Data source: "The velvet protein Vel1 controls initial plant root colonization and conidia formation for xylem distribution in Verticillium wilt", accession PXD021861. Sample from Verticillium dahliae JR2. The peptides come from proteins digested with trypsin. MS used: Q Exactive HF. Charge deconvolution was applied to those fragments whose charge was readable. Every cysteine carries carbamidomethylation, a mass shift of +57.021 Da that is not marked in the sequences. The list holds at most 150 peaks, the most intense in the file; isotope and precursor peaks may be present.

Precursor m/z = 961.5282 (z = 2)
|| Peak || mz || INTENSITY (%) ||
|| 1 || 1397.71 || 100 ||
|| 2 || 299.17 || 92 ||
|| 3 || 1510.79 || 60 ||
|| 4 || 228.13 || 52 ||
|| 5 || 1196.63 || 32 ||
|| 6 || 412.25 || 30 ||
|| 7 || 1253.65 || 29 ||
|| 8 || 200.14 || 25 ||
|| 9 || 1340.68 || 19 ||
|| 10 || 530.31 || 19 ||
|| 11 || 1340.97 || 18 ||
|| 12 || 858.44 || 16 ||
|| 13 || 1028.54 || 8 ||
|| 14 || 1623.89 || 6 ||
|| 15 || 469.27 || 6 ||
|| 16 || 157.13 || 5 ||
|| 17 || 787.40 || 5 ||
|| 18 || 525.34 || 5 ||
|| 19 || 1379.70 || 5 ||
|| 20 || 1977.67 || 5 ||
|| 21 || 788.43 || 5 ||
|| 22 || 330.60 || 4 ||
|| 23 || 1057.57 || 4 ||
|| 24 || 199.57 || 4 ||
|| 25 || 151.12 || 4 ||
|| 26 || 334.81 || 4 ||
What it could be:
  NIAIIGSGPAGLAAADQLNR 0.99
Modifications: none; Monoisotopic mass: 1921.0381 Da; Precursor error: +1.9 ppm; Explained intensity: 90%
Peak annotations: a(2) at 200.14; b(2) at 228.13; b(3) at 299.17; b(4) at 412.25; b(5) at 525.34; y(4) at 530.31; y(7) at 787.40; y(8) at 858.44; y(10) at 1028.54; y(12) at 1196.63; y(13) at 1253.65; y(14) at 1340.68; y(15)-H2O at 1379.70; y(15) at 1397.71; y(16) at 1510.79; y(17) at 1623.89